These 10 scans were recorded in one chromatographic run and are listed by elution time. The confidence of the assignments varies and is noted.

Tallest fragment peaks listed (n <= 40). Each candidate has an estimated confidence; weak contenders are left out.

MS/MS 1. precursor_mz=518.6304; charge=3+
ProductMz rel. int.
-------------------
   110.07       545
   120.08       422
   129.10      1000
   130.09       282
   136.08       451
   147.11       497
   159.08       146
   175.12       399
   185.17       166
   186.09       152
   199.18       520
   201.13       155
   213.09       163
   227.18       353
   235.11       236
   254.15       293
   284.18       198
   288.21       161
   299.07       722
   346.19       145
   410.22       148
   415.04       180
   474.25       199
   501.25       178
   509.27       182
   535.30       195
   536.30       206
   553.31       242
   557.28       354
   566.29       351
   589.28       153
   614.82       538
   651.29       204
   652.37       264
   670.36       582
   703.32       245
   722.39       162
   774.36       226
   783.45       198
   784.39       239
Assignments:
mz,ion
175.12,y1 +R
566.29,y11++
614.82,y12++ +P
227.18,b2 +LI
501.25,y5-H2O
557.28,y11-H2O++
199.18,a2
110.07,Imm-H
Peptide: LIVPPHLAHGESGAR (30%)

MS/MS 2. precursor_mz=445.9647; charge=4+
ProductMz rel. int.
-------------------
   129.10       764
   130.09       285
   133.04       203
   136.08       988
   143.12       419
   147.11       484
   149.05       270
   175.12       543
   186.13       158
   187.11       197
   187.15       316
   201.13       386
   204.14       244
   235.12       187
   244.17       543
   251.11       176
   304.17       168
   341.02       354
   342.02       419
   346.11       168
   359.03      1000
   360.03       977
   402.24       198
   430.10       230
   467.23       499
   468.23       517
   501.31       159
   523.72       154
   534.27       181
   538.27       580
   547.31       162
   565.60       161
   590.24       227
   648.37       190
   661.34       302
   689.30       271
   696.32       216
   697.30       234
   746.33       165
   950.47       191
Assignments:
mz,ion
147.11,y1 +K
244.17,y2 +P
501.31,y5 +VSA
648.37,y6 +F
129.10,y1-H2O
130.09,y1-NH3
136.08,Imm-Y
Peptide: SGEYHC[+57.0215]VYHFVSAPK (85%)
Formula: C81H113N21O23S

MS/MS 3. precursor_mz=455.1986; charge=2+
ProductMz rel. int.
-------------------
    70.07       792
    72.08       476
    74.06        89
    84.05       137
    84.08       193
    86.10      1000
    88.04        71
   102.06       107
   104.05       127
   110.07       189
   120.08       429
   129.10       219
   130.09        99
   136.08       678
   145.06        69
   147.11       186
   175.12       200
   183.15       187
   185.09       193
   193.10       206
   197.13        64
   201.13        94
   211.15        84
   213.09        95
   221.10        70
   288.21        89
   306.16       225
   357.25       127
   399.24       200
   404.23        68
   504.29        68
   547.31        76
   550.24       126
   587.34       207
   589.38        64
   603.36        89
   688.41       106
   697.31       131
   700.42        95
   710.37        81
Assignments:
mz,ion
175.12,y1 +R
306.16,y2 +M
550.24,y4 +ED
697.31,y5 +F
213.09,b2 +DP
88.04,a1
185.09,a2
70.07,Imm-P
84.05,Imm-E-H2O
102.06,Imm-E
104.05,Imm-M
120.08,Imm-F
Peptide: DPFEDMR (55%)

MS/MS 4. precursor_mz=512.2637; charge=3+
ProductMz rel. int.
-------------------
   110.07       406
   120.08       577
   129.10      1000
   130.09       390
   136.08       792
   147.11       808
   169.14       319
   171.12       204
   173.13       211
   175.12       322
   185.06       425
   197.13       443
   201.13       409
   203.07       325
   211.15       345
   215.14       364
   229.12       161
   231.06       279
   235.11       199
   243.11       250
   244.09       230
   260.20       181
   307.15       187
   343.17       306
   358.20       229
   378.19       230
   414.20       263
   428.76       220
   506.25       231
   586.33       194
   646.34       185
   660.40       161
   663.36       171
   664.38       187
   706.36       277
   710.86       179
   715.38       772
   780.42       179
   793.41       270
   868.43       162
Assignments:
mz,ion
147.11,y1 +K
307.15,y2 +C[+57.0215]
378.19,y3 +A
706.36,y6 +SIQ
710.86,y13++
243.11,b2 +NQ
129.10,y1-H2O
130.09,y1-NH3
506.25,precursor-H2O+++
Peptide: NQIGSVTESIQAC[+57.0215]K (45%) or NQIGSVTESLQAC[+57.0215]K (45%)

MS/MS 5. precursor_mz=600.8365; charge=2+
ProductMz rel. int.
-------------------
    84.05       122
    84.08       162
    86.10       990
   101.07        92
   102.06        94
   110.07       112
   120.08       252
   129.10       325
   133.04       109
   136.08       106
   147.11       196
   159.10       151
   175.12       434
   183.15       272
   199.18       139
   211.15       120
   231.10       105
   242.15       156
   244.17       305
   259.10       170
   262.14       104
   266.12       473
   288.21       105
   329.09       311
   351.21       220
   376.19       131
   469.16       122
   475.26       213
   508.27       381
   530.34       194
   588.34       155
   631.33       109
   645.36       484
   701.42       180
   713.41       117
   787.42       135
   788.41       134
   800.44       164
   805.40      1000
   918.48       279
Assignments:
mz,ion
147.11,y1 +K
262.14,y2 +D
376.19,y3 +N
475.26,y4 +V
588.34,y5 +I
701.42,y6 +L
259.10,b2 +EE
129.10,y1-H2O
102.06,a1
231.10,a2
84.05,Imm-E-H2O
84.08,Imm-K-NH3
86.10,Imm-L/I
101.07,Imm-Q
Peptide: EELQLIVNDK (99%)
Formula: C52H89N13O19

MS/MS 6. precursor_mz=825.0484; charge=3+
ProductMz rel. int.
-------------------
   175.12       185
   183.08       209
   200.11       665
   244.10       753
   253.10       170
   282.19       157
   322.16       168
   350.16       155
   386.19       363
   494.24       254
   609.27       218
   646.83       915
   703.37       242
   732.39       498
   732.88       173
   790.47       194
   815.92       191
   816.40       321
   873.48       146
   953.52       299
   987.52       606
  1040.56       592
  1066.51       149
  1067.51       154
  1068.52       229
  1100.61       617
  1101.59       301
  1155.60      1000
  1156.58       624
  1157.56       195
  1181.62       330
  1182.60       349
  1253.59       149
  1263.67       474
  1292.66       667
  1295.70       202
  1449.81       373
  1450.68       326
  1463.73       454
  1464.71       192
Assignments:
mz,ion
175.12,y1 +R
Peptide: ASSTPSSETQEEFVDDFRVGER (15%) or MPFSTAC[+57.0215]NTPLSNFESHQNYK (10%)

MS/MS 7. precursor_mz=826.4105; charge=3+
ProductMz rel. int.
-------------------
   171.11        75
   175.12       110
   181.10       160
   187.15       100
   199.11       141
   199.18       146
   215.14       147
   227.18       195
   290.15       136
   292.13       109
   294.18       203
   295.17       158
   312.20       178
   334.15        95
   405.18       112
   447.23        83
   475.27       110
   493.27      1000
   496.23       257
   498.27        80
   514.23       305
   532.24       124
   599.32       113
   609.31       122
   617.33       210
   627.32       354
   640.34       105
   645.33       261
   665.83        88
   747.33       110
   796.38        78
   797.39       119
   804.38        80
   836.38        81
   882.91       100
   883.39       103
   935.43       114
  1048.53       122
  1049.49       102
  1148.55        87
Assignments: nothing assigned
Peptide: unknown

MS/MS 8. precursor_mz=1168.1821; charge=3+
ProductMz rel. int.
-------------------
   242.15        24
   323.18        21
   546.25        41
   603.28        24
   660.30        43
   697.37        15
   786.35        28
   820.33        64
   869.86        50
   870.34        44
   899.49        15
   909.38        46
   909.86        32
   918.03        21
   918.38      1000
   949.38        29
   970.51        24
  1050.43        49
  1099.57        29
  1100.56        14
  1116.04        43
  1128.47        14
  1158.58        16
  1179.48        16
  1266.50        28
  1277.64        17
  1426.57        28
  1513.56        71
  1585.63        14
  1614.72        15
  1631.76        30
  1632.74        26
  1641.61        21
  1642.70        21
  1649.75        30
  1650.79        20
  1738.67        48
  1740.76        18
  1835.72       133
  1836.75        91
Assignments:
mz,ion
546.25,y4
603.28,y5 +G
660.30,y6 +G
820.33,y7 +C[+57.0215]
949.38,y8 +E
1050.43,y9 +T
1179.48,y10 +E
1266.50,y11 +S
1513.56,y13 +SC[+57.0215]
1641.61,y15 +GA
1738.67,y16 +P
869.86,y16++
1835.72,y17 +P
918.38,y17++
242.15,b2 +LQ
899.49,b9
970.51,b10 +A
1099.57,b11 +E
909.86,y17-NH3++
Peptide: LQSLDLSAAAEM[+15.9949]TC[+57.0215]GTPPGASC[+57.0215]SETEC[+57.0215]GGPNC[+57.0215]R picked at isotope +2 (90%)
Formula: C136H222N42O56S5

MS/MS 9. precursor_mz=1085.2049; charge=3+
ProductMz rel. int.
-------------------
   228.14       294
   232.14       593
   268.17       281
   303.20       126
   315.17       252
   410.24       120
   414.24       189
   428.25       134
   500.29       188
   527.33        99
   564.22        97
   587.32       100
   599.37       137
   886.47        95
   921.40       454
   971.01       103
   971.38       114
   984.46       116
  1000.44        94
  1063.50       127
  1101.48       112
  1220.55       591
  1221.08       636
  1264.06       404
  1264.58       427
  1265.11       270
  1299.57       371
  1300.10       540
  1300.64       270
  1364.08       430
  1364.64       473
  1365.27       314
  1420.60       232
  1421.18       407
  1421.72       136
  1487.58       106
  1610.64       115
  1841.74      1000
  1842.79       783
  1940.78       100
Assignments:
mz,ion
232.14,y2 +GR
564.22,y5 +C[+57.0215]GN[+0.9840]
1487.58,y12
1841.74,y15 +PEK
921.40,y15++
1220.55,y21++
1264.06,y22++ +S
414.24,b4
268.17,b3-H2O
Peptide: VSVQLEASPAFLAVPEKEQETYC[+57.0215]IC[+57.0215]GN[+0.9840]GR (60%)

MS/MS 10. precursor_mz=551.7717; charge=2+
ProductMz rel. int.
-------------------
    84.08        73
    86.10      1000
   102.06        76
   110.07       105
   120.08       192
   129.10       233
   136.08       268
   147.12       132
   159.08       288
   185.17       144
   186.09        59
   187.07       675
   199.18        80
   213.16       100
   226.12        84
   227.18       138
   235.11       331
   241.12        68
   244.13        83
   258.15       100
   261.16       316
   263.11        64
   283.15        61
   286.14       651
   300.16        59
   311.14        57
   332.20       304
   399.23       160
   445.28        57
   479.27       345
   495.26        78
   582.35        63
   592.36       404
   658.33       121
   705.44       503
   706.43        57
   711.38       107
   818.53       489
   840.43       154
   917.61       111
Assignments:
mz,ion
582.35,y4
711.38,y5 +E
840.43,y6 +E
263.11,b2 +DF
235.11,a2
86.10,Imm-L/I
102.06,Imm-E
120.08,Imm-F
Peptide: DFEEFFLR (50%)

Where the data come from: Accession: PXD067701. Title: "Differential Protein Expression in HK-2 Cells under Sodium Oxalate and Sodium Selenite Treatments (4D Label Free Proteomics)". The sample was obtained from Homo sapiens. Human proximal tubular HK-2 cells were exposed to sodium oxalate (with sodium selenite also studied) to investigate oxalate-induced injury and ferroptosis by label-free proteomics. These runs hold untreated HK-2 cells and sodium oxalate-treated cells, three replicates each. The proteins were cleaved with trypsin. Note that the data were acquired on Q Exactive with HCD fragmentation.